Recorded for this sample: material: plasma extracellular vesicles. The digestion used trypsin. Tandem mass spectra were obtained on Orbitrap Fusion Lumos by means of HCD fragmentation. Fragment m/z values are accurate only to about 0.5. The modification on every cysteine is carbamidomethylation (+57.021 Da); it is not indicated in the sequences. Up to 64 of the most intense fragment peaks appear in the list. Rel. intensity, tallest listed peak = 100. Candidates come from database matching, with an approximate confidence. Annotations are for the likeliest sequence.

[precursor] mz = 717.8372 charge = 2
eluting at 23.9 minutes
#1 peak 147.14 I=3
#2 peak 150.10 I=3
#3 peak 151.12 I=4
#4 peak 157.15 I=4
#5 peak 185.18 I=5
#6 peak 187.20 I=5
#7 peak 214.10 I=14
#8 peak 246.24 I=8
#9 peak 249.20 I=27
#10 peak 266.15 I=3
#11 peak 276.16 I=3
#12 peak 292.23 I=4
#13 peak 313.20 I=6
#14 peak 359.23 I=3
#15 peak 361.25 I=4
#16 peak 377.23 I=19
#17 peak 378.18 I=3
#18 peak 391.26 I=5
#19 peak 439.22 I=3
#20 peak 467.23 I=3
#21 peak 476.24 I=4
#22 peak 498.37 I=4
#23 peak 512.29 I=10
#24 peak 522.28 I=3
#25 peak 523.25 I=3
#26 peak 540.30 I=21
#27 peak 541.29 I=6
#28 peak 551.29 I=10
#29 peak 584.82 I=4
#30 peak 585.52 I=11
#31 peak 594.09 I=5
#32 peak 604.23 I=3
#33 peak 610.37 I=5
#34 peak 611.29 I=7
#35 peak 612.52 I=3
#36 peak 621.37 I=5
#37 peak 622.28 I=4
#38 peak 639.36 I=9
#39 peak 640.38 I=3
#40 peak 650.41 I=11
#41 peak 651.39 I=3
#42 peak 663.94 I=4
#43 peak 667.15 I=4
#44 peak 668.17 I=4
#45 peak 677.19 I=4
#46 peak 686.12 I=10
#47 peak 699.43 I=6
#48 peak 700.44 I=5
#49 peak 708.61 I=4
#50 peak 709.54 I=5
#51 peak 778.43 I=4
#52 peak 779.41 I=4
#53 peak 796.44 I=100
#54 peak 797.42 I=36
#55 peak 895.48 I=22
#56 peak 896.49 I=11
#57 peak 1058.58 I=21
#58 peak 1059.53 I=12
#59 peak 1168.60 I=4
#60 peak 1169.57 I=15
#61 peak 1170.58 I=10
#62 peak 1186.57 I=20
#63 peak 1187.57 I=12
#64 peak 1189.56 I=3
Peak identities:
m/z 147.14: y1
m/z 246.24: y2
m/z 361.25: y3
m/z 498.37: y4
m/z 699.43: y6
m/z 796.44: y7
m/z 895.48: y8
m/z 1058.58: y9
m/z 1186.57: y10
m/z 249.20: b2
m/z 377.23: b3
m/z 540.30: b4
m/z 639.36: b5
m/z 1189.56: b10
m/z 778.43: y7-H2O
m/z 779.41: y7-NH3
m/z 1168.60: y10-H2O
m/z 1169.57: y10-NH3
m/z 359.23: b3-H2O
m/z 522.28: b4-H2O
m/z 621.37: b5-H2O
m/z 512.29: a4
m/z 611.29: a5
m/z 378.18: b3 isotope
m/z 541.29: b4 isotope
m/z 640.38: b5 isotope
m/z 797.42: y7 isotope
m/z 896.49: y8 isotope
m/z 1059.53: y9 isotope
m/z 1170.58: y10-NH3 isotope
m/z 1187.57: y10 isotope
Putative IDs:
#1 TM(ox)QYVPNSHDVK (firm, 99%)
Modified residues: oxidation on M2 | Stretches of unproven order: T1-M2, N7-S8